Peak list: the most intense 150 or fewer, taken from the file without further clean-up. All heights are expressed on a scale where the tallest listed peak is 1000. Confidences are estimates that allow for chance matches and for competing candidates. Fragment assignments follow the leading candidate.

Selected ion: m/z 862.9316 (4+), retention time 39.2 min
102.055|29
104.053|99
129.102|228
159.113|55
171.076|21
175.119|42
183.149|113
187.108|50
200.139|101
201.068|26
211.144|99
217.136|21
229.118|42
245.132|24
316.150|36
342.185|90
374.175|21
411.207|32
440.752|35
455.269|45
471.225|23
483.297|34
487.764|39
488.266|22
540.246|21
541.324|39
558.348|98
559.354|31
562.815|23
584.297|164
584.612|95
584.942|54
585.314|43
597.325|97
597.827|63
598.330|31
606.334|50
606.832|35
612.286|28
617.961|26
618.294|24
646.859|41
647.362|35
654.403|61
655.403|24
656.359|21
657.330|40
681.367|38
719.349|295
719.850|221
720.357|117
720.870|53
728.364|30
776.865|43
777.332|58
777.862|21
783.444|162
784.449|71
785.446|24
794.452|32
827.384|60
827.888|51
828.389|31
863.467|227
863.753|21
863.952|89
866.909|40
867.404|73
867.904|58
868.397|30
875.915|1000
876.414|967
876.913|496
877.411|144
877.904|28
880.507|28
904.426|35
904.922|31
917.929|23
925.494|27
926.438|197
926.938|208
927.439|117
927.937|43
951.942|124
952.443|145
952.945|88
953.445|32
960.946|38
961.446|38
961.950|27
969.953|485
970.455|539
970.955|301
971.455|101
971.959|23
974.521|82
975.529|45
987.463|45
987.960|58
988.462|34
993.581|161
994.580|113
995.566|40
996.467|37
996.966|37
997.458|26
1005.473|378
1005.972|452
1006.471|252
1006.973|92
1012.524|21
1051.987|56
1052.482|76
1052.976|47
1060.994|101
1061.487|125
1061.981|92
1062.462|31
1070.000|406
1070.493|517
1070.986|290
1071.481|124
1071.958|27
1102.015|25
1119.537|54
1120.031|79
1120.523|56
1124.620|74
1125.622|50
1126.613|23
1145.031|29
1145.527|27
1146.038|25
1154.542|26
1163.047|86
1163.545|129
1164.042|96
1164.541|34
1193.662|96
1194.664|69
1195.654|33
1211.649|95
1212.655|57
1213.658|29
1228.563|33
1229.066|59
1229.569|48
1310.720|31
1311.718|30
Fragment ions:
102.055	imm. E
104.053	imm. M
159.113	SV-CO internal
175.119	y1
183.149	PI-CO internal
187.108	SV internal
200.139	b2
211.144	PI internal
217.136	IM-CO internal
229.118	VE internal
245.132	IM internal
316.150	SVE internal
342.185	PIM internal
374.175	MLE internal
440.752	b8++
455.269	PIML internal
471.225	MLEP internal
487.764	y8++
488.266	y8++ iso1
558.348	y4
559.354	y4 iso1
562.815	b10++
597.325	b11-H2O++
597.827	b11-H2O++ iso1
598.330	b11-H2O++ iso2
606.334	b11++
606.832	b11++ iso1
617.961	y16+++
618.294	y16+++ iso1
646.859	b12-H2O++
647.362	b12-H2O++ iso1
654.403	b6
655.403	b6 iso1
657.330	PIMSVE internal
681.367	PIMLEP internal
719.349	y12++
719.850	y12++ iso1
720.357	y12++ iso2
776.865	y13++
783.444	b7
784.449	b7 iso1
785.446	b7 iso2
827.384	y14++
827.888	y14++ iso1
828.389	y14++ iso2
866.909	y15-H2O++
867.404	y15-NH3++
867.904	y15-NH3++ iso1
875.915	y15++
876.414	y15++ iso1
876.913	y15++ iso2
877.411	y15++ iso3
917.929	y16-NH3++
926.438	y16++
926.938	y16++ iso1
927.439	y16++ iso2
927.937	y16++ iso3
960.946	y17-H2O++
961.446	y17-H2O++ iso1
961.950	y17-H2O++ iso2
969.953	y17++
970.455	y17++ iso1
970.955	y17++ iso2
971.455	y17++ iso3
974.521	y8
975.529	y8 iso1
993.581	b9
994.580	b9 iso1
996.467	y18-H2O++
996.966	y18-H2O++ iso1
1005.473	y18++
1005.972	y18++ iso1
1006.471	y18++ iso2
1006.973	y18++ iso3
1060.994	y19-H2O++
1061.487	y19-H2O++ iso1
1061.981	y19-H2O++ iso2
1070.000	y19++
1070.493	y19++ iso1
1070.986	y19++ iso2
1071.481	y19++ iso3
1119.537	y20++
1120.031	y20++ iso1
1120.523	y20++ iso2
1124.620	b10
1125.622	b10 iso1
1163.047	y21++
1163.545	y21++ iso1
1164.042	y21++ iso2
1164.541	y21++ iso3
1211.649	b11
1212.655	b11 iso1
1213.658	b11 iso2
1228.563	y22++
1229.066	y22++ iso1
1229.569	y22++ iso2
1310.720	b12
1311.718	b12 iso1
Match: AKPIMLEPIMSVEASTPTDYQGDIMGDLNRR
Certainty: 0.99
Other candidates: none found
Modified residues: none | Share of listed intensity explained: 81% | Protein: Elongation factor G (fusA, B2UMU2) | Residues: 619-649

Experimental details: In terms of species, the sample is from Akkermansia muciniphila ATCC BAA-835. The sample: strain: MucT (ATCC BAA-835); material: cells; medium: basal medium; treatment: vehicle control; time: 12 h. Digestion of the proteins employed trypsin. Mass spectrometer Orbitrap Exploris 480, fragmentation HCD.